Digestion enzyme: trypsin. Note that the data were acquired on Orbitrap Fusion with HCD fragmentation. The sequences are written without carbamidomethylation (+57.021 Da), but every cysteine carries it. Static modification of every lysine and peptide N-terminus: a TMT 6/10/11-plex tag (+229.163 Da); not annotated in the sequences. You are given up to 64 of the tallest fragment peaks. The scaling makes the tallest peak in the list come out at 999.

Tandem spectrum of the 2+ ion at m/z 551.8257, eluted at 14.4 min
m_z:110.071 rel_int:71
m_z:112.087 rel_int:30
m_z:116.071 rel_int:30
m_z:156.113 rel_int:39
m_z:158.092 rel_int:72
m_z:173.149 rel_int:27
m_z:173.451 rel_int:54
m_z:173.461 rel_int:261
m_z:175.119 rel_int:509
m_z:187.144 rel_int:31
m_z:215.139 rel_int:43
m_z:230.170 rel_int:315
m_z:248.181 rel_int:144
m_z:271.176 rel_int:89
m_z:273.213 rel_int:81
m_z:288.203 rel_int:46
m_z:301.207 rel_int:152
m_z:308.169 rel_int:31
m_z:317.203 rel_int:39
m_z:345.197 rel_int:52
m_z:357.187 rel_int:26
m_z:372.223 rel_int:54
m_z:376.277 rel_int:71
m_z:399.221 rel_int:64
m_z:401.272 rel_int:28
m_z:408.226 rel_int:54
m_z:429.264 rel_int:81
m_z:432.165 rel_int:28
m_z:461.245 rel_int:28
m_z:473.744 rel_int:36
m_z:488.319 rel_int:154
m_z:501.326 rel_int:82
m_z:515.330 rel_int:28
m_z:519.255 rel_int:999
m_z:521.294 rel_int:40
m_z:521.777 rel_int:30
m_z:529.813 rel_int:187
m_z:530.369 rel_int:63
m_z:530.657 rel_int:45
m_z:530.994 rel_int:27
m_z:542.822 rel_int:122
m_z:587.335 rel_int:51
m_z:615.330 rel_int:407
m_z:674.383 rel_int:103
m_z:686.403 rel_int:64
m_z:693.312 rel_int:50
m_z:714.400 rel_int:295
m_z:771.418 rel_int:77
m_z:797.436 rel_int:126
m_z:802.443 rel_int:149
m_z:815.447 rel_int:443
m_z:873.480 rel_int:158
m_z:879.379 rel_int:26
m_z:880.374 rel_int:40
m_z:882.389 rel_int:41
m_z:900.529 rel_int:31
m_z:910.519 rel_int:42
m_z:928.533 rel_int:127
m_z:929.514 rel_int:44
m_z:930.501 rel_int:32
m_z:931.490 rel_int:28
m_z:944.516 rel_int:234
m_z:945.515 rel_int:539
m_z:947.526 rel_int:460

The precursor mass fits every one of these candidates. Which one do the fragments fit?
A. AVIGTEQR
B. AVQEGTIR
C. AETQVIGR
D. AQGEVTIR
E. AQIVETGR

D. Match counts for b and y ions: 4 for A, 7 for B, 4 for C, 11 for D and 6 for E.

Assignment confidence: 99%
Labelled peaks: Imm-R-NH3 = 112.09, y(1)-NH3 = 158.09, y(1) = 175.12, tag ion = 230.17, y(2)-NH3 = 271.18, a(1) = 273.21, y(2) = 288.20, b(1) = 301.21, y(3)-NH3 = 372.22, a(2) = 401.27, b(2) = 429.26, y(4) = 488.32, prec-H2O^2+ = 542.82, a(4) = 587.34, b(4) = 615.33, y(6) = 674.38, a(5) = 686.40, b(5) = 714.40, b(6)-H2O = 797.44, y(7) = 802.44, b(6) = 815.45, a(7) = 900.53, b(7)-H2O = 910.52, b(7) = 928.53